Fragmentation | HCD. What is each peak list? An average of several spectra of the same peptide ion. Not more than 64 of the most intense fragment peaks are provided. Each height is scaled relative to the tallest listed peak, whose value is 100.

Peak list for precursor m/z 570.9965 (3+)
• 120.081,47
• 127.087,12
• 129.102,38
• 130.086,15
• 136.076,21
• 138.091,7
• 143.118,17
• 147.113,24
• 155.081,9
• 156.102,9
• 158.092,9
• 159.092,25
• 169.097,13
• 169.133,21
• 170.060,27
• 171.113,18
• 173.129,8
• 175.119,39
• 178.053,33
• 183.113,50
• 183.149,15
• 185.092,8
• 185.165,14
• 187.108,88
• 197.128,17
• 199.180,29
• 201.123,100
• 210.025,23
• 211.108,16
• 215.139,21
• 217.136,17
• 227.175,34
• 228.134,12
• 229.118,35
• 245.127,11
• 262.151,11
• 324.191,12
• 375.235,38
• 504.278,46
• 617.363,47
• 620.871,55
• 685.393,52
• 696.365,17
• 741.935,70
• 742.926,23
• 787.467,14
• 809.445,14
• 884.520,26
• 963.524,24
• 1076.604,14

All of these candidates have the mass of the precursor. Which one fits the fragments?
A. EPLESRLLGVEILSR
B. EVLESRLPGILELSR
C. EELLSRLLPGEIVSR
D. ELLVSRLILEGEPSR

Answer: B

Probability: 0.99
Peak identities: {"int(PG-CO)": 127.09, "int(GI-CO)": 143.12, "int(PG)": 155.08, "y_1-NH3": 158.09, "int(GI)": 171.11, "y_1": 175.12, "int(IL-CO)": 199.18, "a_2": 201.12, "b_2-H2O": 211.11, "int(IL)": 227.18, "b_2": 229.12, "y_2-NH3": 245.13, "y_2": 262.15, "b_3-H2O": 324.19, "y_3": 375.24, "y_4": 504.28, "y_5": 617.36, "y_11++": 620.87, "y_12++": 685.39, "b_6-H2O": 696.37, "y_13++": 741.94, "y_7": 787.47, "b_7-H2O": 809.45, "y_8": 884.52, "b_9-H2O": 963.52, "b_10-H2O": 1076.60}